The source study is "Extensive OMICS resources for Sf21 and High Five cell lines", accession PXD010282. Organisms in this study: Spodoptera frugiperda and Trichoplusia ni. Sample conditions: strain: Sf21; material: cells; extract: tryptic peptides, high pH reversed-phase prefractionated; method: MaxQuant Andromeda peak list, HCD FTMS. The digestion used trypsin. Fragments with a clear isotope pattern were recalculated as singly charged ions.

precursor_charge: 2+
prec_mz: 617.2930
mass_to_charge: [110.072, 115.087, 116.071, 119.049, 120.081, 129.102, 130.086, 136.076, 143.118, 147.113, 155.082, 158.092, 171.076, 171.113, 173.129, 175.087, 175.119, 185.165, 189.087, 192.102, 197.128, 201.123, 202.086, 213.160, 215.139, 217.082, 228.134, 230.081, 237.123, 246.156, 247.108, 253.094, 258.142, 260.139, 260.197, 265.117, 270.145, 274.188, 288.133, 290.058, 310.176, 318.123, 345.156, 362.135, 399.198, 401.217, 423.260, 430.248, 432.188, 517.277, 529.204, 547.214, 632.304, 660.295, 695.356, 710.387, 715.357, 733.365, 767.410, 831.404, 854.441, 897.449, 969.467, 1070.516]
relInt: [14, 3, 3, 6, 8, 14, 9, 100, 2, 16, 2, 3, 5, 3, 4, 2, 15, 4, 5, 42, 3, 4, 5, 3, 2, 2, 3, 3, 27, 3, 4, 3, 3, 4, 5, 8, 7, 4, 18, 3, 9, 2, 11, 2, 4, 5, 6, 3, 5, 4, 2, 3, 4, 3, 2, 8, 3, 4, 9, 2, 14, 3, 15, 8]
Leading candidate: YTDSGPW(kyn)IYK
Probability: 90%
Modifications: oxidation to kynurenine on W7
Matched intensity: 59%
Cleavages seen: 8 of 9
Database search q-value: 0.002
Order taken from the database: P6-W7
Assigned peaks: {"147.113": "y_1", "310.176": "y_2", "423.260": "y_3", "710.387": "y_5", "767.410": "y_6", "854.441": "y_7", "969.467": "y_8", "1070.516": "y_9", "265.117": "b_2", "129.102": "y_1-H2O", "130.086": "y_1-NH3", "247.108": "b_2-H2O", "362.135": "b_3-H2O", "237.123": "a_2", "155.082": "internal-GP", "189.087": "internal-TD-CO", "217.082": "internal-TD", "260.139": "internal-PW(kyn)-CO", "288.133": "internal-PW(kyn)", "345.156": "internal-GPW(kyn)", "401.217": "internal-PW(kyn)I", "432.188": "internal-SGPW(kyn)", "136.076": "imm(Y)"}